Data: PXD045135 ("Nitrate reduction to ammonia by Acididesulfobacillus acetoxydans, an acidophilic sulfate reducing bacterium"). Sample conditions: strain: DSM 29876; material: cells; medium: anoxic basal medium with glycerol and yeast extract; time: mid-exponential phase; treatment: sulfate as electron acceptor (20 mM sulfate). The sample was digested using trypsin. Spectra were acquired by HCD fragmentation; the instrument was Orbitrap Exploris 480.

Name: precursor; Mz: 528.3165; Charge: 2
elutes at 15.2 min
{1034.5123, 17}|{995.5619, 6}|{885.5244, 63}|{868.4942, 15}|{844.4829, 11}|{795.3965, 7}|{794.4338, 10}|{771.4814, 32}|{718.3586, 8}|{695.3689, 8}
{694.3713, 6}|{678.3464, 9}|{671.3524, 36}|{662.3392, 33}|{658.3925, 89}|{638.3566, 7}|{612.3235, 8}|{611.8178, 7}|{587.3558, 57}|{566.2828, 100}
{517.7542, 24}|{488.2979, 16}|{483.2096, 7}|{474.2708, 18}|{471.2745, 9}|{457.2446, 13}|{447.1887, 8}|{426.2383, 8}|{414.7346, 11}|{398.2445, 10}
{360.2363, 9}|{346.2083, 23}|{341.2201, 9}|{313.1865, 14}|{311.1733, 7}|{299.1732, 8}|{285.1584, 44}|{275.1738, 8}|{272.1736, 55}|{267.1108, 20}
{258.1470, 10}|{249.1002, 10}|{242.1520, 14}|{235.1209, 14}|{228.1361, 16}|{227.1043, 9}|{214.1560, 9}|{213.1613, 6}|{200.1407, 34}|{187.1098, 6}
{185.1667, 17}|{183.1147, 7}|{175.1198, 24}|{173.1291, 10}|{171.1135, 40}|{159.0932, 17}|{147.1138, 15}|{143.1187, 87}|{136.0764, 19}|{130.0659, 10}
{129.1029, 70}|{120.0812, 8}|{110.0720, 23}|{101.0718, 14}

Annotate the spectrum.
147.1138 → y1+ +K
275.1738 → y2+ +Q
346.2083 → y3+ +A
474.2708 → y4+ +Q
587.3558 → y5+ +L
658.3925 → y6+ +A
771.4814 → y7+ +L
885.5244 → y8+ +N
171.1135 → b2+ +AV
285.1584 → b3+ +N
398.2445 → b4+ +L
129.1029 → y1-H2O+
258.1470 → y2-NH3+
457.2446 → y4-NH3+
868.4942 → y8-NH3+
143.1187 → a2+
299.1732 → int. NLA
101.0718 → imm(Q)

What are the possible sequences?
AVNLALQAQK - very high, 99%

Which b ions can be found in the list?
b2, b3 and b4.

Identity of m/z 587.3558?
m/z: 587.3558 | Ion: y5+ | Description: the last 5 residues (LQAQK), charge 1+

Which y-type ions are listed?
y1, y2, y3, y4, y5, y6, y7 and y8.